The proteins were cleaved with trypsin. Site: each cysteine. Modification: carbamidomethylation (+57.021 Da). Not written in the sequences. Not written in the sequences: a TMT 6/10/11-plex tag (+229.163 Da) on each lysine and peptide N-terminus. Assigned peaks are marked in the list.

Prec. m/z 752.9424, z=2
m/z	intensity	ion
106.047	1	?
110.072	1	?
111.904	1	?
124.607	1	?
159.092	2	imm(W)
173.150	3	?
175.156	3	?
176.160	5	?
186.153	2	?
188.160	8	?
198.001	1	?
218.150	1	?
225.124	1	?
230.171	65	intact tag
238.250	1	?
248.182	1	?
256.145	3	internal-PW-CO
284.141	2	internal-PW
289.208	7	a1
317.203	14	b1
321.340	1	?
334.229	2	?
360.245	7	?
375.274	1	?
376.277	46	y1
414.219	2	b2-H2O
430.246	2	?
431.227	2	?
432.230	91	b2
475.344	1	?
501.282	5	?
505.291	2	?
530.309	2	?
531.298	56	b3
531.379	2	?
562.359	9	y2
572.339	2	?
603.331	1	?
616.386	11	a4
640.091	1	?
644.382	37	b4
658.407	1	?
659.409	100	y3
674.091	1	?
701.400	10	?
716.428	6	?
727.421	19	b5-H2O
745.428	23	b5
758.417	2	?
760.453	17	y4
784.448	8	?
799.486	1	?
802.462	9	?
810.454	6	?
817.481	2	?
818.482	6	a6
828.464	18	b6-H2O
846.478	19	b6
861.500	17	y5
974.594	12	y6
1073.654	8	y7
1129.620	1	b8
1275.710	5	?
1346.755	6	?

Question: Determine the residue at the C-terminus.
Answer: K (lysine).

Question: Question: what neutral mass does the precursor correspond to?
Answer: With 1.00728 as the proton mass, (m/z − 1.00728) × 2 = 1503.870 Da.

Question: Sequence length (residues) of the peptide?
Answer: It has 9 residues.

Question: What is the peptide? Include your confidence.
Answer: {"SDVLTTPWK": "high"}

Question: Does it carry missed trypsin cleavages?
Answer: No missed cleavages.

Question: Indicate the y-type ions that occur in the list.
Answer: y1, y2, y3, y4, y5, y6 and y7.

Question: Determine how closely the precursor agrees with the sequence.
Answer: The mass error is 0.0 ppm, as the calculated m/z is 752.9424.